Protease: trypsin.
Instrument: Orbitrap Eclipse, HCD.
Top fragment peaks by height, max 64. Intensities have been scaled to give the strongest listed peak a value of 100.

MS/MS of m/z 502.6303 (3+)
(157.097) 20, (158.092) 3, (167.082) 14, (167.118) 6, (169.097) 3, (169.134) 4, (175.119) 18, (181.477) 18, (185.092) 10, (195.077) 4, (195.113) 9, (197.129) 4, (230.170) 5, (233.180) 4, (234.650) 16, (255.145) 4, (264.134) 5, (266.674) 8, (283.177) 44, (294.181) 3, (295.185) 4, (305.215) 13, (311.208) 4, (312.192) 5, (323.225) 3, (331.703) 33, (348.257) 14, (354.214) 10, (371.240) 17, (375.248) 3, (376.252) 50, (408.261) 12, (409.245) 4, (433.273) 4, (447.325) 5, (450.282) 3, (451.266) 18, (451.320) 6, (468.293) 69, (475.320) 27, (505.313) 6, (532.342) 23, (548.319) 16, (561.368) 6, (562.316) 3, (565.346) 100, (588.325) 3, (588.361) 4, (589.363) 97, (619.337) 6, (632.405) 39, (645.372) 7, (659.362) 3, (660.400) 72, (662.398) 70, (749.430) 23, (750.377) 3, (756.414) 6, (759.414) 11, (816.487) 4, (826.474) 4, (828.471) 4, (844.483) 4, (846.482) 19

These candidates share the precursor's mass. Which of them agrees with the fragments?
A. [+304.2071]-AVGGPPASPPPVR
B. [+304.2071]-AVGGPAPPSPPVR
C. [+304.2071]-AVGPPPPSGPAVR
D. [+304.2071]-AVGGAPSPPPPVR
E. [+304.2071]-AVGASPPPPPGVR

Best fit: D

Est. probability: 99%
Peak labels: 175.119 is y1, 371.240 is y3, 468.293 is y4, 234.650 is y4++, 565.346 is y5, 283.177 is y5++, 662.398 is y6, 331.703 is y6++, 749.430 is y7, 846.482 is y8, 376.252 is b1, 475.320 is b2, 532.342 is b3, 589.363 is b4, 660.400 is b5, 844.483 is b7, 158.092 is y1-NH3, 354.214 is y3-NH3, 450.282 is y4-H2O, 451.266 is y4-NH3, 548.319 is y5-NH3, 645.372 is y6-NH3, 828.471 is y8-H2O, 826.474 is b7-H2O, 348.257 is a1, 447.325 is a2, 561.368 is a4, 632.405 is a5, 816.487 is a7, 157.097 is int. VG, 167.082 is int. PS-H2O, 167.118 is int. PP-CO, 169.097 is int. AP, 169.134 is int. PV-CO, 185.092 is int. PS, 195.113 is int. PP, 197.129 is int. PV, 294.181 is int. PPV, 305.215 is cleaved tag